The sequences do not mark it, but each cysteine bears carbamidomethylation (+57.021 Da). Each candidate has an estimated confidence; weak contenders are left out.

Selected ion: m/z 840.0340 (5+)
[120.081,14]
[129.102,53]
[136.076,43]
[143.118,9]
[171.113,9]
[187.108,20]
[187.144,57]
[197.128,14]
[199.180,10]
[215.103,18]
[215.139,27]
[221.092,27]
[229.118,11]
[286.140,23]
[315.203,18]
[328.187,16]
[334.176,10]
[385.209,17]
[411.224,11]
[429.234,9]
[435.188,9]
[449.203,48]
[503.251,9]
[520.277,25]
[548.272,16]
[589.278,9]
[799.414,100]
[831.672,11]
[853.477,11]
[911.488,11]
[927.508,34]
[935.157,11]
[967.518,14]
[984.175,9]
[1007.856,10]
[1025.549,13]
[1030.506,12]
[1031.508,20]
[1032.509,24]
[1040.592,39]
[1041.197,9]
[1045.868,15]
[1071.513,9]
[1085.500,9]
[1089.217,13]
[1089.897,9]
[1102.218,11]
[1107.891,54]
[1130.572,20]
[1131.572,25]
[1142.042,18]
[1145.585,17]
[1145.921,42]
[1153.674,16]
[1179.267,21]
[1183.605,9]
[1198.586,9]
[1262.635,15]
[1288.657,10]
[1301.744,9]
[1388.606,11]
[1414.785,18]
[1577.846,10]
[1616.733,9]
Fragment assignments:
315.203: y3 +PAK
589.278: y5 +NC
799.414: y7 +PL
927.508: y8 +K
1040.592: y9 +L
1153.674: y10 +I
1414.785: y12 +NF
1577.846: y13 +Y
853.477: y14++ +K
1288.657: y22++
935.157: y24+++ +AR
984.175: y25+++ +F
1007.856: y26+++ +A
1045.868: y27+++ +N
1107.891: y29+++ +GE
1145.585: y30+++ +L
1179.267: y31+++ +T
221.092: b2 +YG
334.176: b3 +I
449.203: b4 +D
548.272: b5 +V
129.102: y1-H2O
520.277: a5
143.118: GI-CO internal
171.113: GI internal
187.108: DV-CO internal
187.144: LT-CO internal
197.128: LT-H2O internal
215.103: DV internal
215.139: LT internal
229.118: ID internal
286.140: GID internal
328.187: IDV internal
385.209: GIDV internal
429.234: DVLT internal
120.081: imm F
136.076: imm Y
1145.921: y30+++ M+1
First choice: YGIDVLTLGENAFARPDLSDDLDKYNFILKPLNCPAK
Probability correct: 99%
Bonds covered: 21 of 36 | Observed mass: 4195.134 Da

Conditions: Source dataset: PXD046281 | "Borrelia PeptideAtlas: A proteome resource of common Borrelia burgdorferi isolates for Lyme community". Organism of origin: Borreliella burgdorferi. The sample: run type: fraction series; strain: B31-5A4; extract: total proteome, high pH reversed-phase fractionation; fraction: fraction 11.